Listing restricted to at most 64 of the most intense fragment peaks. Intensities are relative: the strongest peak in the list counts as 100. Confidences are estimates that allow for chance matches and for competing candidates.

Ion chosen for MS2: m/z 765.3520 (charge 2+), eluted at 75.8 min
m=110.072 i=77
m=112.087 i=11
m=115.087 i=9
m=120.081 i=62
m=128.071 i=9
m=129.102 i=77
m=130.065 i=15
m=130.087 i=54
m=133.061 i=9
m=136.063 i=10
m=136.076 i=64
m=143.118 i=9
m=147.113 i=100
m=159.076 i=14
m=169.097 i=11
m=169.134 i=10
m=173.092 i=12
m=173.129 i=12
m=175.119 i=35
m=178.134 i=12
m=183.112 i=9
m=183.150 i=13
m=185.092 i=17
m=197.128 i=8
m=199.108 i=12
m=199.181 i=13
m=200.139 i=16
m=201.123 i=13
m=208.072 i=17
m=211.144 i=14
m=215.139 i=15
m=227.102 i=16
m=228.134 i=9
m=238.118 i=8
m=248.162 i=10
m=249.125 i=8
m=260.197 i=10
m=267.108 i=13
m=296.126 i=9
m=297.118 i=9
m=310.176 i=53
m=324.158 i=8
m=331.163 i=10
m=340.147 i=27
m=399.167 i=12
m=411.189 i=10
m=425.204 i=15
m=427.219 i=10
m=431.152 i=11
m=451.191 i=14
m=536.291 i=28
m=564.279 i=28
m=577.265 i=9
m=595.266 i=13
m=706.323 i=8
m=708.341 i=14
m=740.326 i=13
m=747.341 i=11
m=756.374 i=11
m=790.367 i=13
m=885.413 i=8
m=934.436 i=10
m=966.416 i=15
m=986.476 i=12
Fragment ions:
147.113: y1+
310.176: y2+
425.204: y3+
740.326: y5+
966.416: y7+
211.144: b2+
427.219: b4+
564.279: b5+
790.367: b7+
129.102: y1-H2O+
130.087: y1-NH3+
183.150: a2+
324.158: PEP internal
451.191: PSEH internal
110.072: immonium H
136.076: immonium Y
Matches:
#1 LPSEHPEPW[+31.9898]DYK | 90%
PTMs: dioxidation on W9
Formula: C70H96N16O23
Theoretical neutral mass: 1528.6834 Da
Mass error: +3.9 ppm
Explained intensity: 47%
Cleavages seen: 7 of 11
Species: Caenorhabditis elegans
Observed mass: 1528.689 Da
Residues the ladder does not order: L1-P2, S3-E4, P6-E7, P8-W9

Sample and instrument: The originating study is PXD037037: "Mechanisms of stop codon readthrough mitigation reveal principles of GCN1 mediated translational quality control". Species in the dataset: Caenorhabditis elegans and Homo sapiens. Digestion of the proteins employed trypsin. The peptide ions were fragmented by HCD; the mass spectrometer was Q Exactive HF.